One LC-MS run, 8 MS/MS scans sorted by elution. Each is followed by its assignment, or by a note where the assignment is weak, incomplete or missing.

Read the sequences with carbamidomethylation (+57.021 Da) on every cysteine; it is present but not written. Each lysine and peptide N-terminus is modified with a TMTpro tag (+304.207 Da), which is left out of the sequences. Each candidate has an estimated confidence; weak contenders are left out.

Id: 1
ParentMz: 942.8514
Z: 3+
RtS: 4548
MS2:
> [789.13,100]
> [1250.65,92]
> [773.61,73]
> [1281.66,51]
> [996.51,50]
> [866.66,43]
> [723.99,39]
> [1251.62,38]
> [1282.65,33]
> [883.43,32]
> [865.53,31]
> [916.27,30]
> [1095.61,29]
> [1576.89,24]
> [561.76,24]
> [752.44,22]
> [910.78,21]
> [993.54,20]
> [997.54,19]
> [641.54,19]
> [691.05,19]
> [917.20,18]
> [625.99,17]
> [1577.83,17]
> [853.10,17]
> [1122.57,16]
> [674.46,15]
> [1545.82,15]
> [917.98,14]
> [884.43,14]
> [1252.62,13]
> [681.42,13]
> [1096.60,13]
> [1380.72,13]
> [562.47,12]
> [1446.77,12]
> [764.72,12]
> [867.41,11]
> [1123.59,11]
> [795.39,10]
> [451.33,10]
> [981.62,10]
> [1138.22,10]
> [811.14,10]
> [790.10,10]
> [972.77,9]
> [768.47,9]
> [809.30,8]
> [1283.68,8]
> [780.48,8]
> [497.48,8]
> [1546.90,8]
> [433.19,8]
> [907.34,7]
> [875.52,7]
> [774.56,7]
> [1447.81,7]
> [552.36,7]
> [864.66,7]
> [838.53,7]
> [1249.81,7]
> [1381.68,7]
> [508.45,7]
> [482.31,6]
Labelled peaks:
| m/z | ion |
|---|---|
| 451.33 | y1 +K |
| 552.36 | y2 +T |
| 768.47 | y4 +DT |
| 883.43 | y5 +D |
| 996.51 | y6 +I |
| 1095.61 | y7 +V |
| 1281.66 | y9 +N(deam)A |
| 641.54 | y9^2 |
| 1380.72 | y10 +V |
| 691.05 | y10^2 |
| 1576.89 | y12 +PV |
| 789.13 | y12^2 |
| 853.10 | y13^2 +Q |
| 981.62 | y15^2 +QE |
| 681.42 | b4 |
| 752.44 | b5 +A |
| 865.53 | b6 +L |
| 993.54 | b7 +Q |
| 497.48 | b7^2 |
| 1122.57 | b8 +E |
| 561.76 | b8^2 |
| 1250.65 | b9 +Q |
| 625.99 | b9^2 |
| 674.46 | b10^2 +P |
| 1446.77 | b11 +V |
| 723.99 | b11^2 |
| 1545.82 | b12 +V |
| 773.61 | b12^2 |
| 866.66 | b14^2 +N(deam)A |
| 916.27 | b15^2 +V |
| 972.77 | b16^2 or y15-H2O^2 |
| 1138.22 | b19^2 or y18-H2O^2 |
| 884.43 | y5 13C |
| 997.54 | y6 13C |
| 1096.60 | y7 13C |
| 1123.59 | b8 13C |
| 1251.62 | b9 13C |
| 1282.65 | y9 13C |
| 1381.68 | y10 13C |
| 1447.81 | b11 13C |
| 1546.90 | b12 13C |
| 1577.83 | y12 13C |
Putative peptide: ASAFALQEQPVVN(deam)AVIDDTTK [0.95]

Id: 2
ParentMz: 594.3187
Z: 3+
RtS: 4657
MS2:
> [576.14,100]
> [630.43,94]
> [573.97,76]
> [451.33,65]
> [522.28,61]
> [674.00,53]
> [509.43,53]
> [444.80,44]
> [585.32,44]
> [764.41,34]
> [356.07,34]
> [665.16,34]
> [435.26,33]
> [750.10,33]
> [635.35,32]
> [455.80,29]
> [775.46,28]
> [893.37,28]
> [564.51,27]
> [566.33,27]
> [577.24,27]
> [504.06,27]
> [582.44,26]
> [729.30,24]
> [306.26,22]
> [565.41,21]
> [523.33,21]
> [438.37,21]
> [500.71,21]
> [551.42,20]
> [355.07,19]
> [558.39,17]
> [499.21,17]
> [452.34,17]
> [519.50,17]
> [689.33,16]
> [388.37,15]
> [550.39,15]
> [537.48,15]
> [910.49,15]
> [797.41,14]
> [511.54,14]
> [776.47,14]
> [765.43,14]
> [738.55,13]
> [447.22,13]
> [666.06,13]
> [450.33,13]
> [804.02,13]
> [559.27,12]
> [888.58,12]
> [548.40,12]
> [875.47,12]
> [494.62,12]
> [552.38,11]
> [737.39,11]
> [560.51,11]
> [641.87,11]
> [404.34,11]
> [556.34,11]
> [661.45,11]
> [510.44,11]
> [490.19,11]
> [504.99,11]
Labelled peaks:
| m/z | ion |
|---|---|
| 306.26 | y2 +MR |
| 435.26 | y3 +E |
| 522.28 | y4 +S |
| 635.35 | y5 +L |
| 764.41 | y6 +E |
| 893.37 | y7 +E |
| 447.22 | y7^2 |
| 504.06 | y8^2 +L |
| 689.33 | y12^2 |
| 404.34 | b1 +V |
| 548.40 | b3 +GS |
| 661.45 | b4 +L |
| 775.46 | b5 +N |
| 888.58 | b6 +L |
| 444.80 | b6^2 |
| 509.43 | b7^2 +E |
| 573.97 | b8^2 +E |
| 630.43 | b9^2 +L |
| 674.00 | b10^2 +S |
| 738.55 | b11^2 +E |
| 804.02 | b12^2 +M |
| 523.33 | y4 13C |
| 765.43 | y6 13C |
| 776.47 | b5 13C |
Putative peptide: VGSLNLEELSEMR [0.99]

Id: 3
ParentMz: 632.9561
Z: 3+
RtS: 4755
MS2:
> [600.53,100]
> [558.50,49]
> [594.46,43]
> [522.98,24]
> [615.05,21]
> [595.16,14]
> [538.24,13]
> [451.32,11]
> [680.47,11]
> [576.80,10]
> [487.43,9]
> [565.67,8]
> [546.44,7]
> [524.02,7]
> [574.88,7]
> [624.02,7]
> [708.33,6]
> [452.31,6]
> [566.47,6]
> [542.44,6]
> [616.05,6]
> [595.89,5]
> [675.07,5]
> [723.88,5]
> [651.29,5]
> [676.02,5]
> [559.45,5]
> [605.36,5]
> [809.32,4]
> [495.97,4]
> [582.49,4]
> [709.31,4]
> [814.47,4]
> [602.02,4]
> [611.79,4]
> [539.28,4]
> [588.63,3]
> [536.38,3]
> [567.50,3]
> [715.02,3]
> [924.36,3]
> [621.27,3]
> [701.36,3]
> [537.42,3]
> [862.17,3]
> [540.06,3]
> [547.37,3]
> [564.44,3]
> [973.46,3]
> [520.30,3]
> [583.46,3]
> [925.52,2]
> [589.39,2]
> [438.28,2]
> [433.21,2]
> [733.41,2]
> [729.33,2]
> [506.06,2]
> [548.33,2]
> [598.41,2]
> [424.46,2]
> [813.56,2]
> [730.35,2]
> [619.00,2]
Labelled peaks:
| m/z | ion |
|---|---|
| 451.32 | y3 +EM(ox)R |
| 538.24 | y4 +S |
| 651.29 | y5 +L |
| 708.33 | y6 +G |
| 924.36 | y8 +DT |
| 973.46 | b5 |
| 487.43 | b5^2 |
| 595.16 | b7^2 +DT |
| 680.47 | b9^2 +GL |
| 615.05 | b8-H2O^2 |
| 600.53 | p-H3PO4^3 |
| 539.28 | y4 13C |
| 709.31 | y6 13C |
| 925.52 | y8 13C |
Putative peptide: APS(ph)WFDTGLSEM(ox)R [0.95]

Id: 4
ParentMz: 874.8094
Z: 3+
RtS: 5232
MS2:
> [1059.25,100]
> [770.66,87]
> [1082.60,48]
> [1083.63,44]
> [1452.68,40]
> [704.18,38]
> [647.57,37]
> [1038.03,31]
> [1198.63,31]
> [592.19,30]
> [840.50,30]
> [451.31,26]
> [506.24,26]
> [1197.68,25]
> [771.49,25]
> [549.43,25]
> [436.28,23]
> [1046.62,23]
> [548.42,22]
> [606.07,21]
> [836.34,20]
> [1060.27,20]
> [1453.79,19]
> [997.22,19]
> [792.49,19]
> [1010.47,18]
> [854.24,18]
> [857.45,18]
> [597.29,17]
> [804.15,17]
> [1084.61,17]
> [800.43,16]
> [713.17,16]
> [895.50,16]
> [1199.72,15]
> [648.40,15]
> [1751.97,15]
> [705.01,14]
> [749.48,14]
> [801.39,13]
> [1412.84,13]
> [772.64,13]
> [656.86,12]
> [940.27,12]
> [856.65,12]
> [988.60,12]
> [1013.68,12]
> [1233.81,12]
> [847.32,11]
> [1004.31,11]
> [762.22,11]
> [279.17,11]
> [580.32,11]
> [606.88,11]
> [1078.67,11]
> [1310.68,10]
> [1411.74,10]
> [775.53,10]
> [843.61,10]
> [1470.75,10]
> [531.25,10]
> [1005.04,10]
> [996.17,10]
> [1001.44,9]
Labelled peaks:
| m/z | ion |
|---|---|
| 531.25 | y5 |
| 1082.60 | y10 |
| 1197.68 | y11 +D |
| 1310.68 | y12 +L |
| 1411.74 | y13 +T |
| 592.19 | b3 +TAD |
| 800.43 | b5 +HA |
| 436.28 | b6^2 +A |
| 549.43 | b8^2 +PE |
| 606.07 | b9^2 +I |
| 713.17 | b11^2 +TL |
| 770.66 | b12^2 +D |
| 940.27 | b15^2 +PLE |
| 704.18 | b11-H2O^2 |
Putative peptide: TADHAAPEITLDPLEIVGGEIR via the M+1 peak [0.98]

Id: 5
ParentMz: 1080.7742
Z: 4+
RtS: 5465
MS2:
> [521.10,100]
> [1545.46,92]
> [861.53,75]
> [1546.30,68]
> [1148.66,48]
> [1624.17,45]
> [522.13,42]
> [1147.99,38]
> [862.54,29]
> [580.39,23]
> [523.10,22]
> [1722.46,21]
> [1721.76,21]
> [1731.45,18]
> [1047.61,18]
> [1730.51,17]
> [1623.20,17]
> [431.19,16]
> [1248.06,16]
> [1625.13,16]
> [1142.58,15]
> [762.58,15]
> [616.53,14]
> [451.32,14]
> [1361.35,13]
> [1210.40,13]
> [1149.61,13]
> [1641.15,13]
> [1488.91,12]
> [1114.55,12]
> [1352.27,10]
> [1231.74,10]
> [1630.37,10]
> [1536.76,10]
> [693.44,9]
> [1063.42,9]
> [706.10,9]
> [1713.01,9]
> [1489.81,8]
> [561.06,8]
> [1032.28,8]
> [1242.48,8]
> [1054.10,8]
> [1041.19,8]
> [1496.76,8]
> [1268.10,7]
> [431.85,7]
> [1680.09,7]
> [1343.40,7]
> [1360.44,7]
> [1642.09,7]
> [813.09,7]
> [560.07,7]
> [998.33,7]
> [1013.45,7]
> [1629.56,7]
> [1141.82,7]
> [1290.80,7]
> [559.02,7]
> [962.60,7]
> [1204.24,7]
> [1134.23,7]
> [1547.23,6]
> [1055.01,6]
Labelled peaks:
| m/z | ion |
|---|---|
| 451.32 | y1 +K |
| 580.39 | y2 +E |
| 693.44 | y3 +L |
| 861.53 | y5 +PA |
| 962.60 | y6 +T |
| 1231.74 | y9 +PAT |
| 616.53 | y9^2 |
| 706.10 | b11^2 |
| 762.58 | b12^2 +L |
| 813.09 | b13^2 +T |
| 1141.82 | b19^2 |
| 1488.91 | b25^2 |
| 1545.46 | b26^2 +L |
| 1629.56 | b28^2 +PA |
| 1680.09 | b29^2 +T |
| 1730.51 | b30^2 +T |
| 1148.66 | y19-H2O^2 |
| 1721.76 | b30-NH3^2 or b30-H2O^2 |
| 862.54 | y5 13C |
Putative peptide: GHDLSPLASDILTNTS(ph)GSMDEGDDYLPATTPALEK [0.40] / GHDLSPLASDILTNTSGS(ph)MDEGDDYLPATTPALEK [0.30] / GHDLSPLASDILTNT(ph)SGSMDEGDDYLPATTPALEK [0.15] / GHDLSPLASDILTNTSGSMDEGDDY(ph)LPATTPALEK [0.05]
Too few site-determining ions to place the modification firmly.

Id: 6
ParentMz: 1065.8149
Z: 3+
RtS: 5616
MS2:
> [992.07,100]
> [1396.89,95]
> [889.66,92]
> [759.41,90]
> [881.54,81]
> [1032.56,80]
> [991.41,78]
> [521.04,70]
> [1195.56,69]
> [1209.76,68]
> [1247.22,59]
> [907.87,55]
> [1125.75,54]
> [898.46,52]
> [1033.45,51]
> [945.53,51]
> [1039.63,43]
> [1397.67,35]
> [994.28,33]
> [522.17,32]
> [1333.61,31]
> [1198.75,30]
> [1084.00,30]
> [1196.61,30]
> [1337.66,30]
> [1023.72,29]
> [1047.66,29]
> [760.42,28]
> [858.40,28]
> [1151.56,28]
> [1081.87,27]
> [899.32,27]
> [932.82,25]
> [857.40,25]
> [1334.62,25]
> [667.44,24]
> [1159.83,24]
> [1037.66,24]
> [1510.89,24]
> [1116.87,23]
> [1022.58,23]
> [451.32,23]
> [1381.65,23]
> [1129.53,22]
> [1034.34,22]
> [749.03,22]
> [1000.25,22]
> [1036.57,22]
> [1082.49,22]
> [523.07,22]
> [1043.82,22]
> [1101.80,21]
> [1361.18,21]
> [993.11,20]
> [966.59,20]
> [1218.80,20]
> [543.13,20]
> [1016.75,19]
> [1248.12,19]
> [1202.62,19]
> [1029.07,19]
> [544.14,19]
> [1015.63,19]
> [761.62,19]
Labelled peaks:
| m/z | ion |
|---|---|
| 759.41 | y6 |
| 858.40 | y7 +V |
| 945.53 | y8 +S |
| 1032.56 | y9 +S |
| 1195.56 | y10 +Y |
| 1381.65 | y11 +W |
| 1202.62 | b8 |
| 1333.61 | b9 +M |
| 749.03 | b10^2 +Y |
| 907.87 | b13^2 +DTT |
| 1081.87 | b15^2 +WY |
| 1125.75 | b16^2 +S |
| 1218.80 | b18^2 +SV |
| 1396.89 | b21^2 +DQL |
| 1510.89 | b23^2 +DL |
| 1015.63 | y9-NH3 |
| 898.46 | b13-H2O^2 |
| 991.41 | b14-H2O^2 |
| 1209.76 | b18-H2O^2 |
| 760.42 | y6 13C |
| 1033.45 | y9 13C |
| 1196.61 | y10 13C |
| 1334.62 | b9 13C |
Putative peptide: YDGSSDCLMYDTTWYSSVDQLDLR via the M+1 peak [0.90]

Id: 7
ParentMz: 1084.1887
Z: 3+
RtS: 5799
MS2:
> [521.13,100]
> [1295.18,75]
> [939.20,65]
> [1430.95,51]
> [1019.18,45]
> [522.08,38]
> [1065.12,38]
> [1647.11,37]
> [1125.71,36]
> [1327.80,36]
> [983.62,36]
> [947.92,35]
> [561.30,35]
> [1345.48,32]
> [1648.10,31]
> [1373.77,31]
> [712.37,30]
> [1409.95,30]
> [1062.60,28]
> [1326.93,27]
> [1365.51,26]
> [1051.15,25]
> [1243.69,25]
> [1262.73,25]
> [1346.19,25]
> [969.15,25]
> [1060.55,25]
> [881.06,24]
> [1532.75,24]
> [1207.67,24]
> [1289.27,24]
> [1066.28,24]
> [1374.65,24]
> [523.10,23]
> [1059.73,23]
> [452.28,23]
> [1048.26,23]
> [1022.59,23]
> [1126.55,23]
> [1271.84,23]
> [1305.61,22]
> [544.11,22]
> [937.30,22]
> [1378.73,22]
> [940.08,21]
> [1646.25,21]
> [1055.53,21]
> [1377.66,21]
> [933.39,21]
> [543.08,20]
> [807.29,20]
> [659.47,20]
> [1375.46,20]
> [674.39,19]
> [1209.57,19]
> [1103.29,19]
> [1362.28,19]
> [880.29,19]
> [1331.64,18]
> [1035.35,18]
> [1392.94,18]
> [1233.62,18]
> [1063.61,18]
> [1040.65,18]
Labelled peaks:
| m/z | ion |
|---|---|
| 561.30 | y5 |
| 674.39 | y6 +L |
| 933.39 | y8 +CV |
| 1062.60 | y9 +E |
| 1377.66 | y12 +GEE |
| 452.28 | b1 +F |
| 712.37 | b3 +PY |
| 880.29 | b12^2 |
| 937.30 | b13^2 +I |
| 1345.48 | b20^2 |
| 1373.77 | b21^2 +G |
| 521.13 | a2 |
| 1063.61 | y9 13C |
| 1378.73 | y12 13C |
Putative peptide: FPYPCTQTELAM(ox)IGEEECVLGLTDR via the M+1 peak [0.85]

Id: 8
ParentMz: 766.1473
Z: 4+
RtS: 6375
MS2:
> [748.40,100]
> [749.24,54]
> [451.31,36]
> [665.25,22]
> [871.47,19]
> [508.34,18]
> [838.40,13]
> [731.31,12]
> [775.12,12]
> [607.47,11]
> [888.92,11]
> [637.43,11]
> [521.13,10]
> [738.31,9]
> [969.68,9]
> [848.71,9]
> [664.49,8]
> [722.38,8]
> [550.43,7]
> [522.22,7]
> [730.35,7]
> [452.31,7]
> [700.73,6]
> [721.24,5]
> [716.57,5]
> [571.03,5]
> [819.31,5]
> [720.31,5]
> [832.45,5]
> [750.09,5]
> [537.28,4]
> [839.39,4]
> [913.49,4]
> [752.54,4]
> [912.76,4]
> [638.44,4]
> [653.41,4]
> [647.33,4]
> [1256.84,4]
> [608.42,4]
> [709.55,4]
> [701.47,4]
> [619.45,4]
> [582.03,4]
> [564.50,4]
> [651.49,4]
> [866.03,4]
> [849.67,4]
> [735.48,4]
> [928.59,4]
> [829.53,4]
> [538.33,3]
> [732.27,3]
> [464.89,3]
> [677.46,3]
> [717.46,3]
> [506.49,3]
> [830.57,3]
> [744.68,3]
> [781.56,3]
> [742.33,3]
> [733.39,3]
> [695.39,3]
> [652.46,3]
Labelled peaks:
| m/z | ion |
|---|---|
| 451.31 | y1 +K |
| 550.43 | y2 +V |
| 607.47 | y3 +G |
| 829.53 | b5 |
| 928.59 | b6 +V |
| 775.12 | b11^2 |
| 848.71 | b12^2 +F |
| 969.68 | b14^2 +EI |
| 748.40 | y10-H2O^2 |
| 452.31 | y1 13C |
| 608.42 | y3 13C |
Putative peptide: NAPLEVTEENFFEICDELGVK [0.99]

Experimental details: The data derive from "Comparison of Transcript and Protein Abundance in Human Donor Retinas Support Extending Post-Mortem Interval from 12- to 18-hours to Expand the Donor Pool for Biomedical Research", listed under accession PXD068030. This sample is of Homo sapiens origin. Recorded for this sample: material: retina (macular punch inferior to fovea); mixed in multiplex: post-mortem interval 12 h and 18 h, 7 donors; fraction: high pH fraction 22% acetonitrile. Digested with trypsin. MS2 spectra: CID, acquired on Orbitrap Eclipse. Fragment masses are of low resolution, good to about 0.5 m/z.